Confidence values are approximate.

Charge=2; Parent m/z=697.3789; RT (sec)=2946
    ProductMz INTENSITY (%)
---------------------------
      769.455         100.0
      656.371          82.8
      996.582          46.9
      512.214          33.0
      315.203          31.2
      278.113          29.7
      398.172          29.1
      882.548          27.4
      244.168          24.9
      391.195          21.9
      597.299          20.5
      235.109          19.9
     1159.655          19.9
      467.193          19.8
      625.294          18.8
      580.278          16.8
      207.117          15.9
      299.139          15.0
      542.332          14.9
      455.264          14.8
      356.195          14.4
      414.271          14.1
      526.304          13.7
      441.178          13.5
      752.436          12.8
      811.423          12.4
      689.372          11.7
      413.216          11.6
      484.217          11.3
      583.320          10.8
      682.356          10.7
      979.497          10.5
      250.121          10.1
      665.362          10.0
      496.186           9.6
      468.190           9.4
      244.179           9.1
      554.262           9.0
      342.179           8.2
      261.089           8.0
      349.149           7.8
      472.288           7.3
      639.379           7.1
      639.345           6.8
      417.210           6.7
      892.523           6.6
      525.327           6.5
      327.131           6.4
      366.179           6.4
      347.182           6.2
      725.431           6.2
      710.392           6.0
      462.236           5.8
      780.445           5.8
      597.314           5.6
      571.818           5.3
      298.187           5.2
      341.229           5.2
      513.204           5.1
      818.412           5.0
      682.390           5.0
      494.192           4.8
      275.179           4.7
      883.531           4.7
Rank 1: AYYNILNQVAPK (confidence 0.99)
Calculated monoisotopic mass: 1392.7402 Da; Mass error: +2.2 ppm; Share of listed intensity explained: 70%; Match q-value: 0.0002; Measured neutral mass: 1392.743 Da
Annotation: y2+ (244.168); y3+ (315.203); y4+ (414.271); y5+ (542.332); y6+ (656.371); y7+ (769.455); y8+ (882.548); y9+ (996.582); y10+ (1159.655); b2+ (235.109); b3+ (398.172); b4+ (512.214); b5+ (625.294); y6-NH3+ (639.345); y7-NH3+ (752.436); y10-NH3++ (571.818); a4+ (484.217); a5+ (597.299); internal YN-CO (250.121); internal YN (278.113); internal YY-CO (299.139); internal YY (327.131); internal NQV (342.179); internal LNQ (356.195); internal YNI (391.195); internal NQVA (413.216); internal YYN (441.178); internal NILN (455.264); internal YYNI (554.262)

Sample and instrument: The study characterises the host–parasite interface between Ligula intestinalis plerocercoids and their fish host, the common bream. Proteomes of tegumental washes from the parasite surface and of body cavity washes from infected and uninfected bream were compared, with each sample run in duplicate. Sample conditions: extract: PBS wash with protease inhibitors. Enzymatic digestion was performed using trypsin. The mass spectrometer used for acquisition was timsTOF Pro.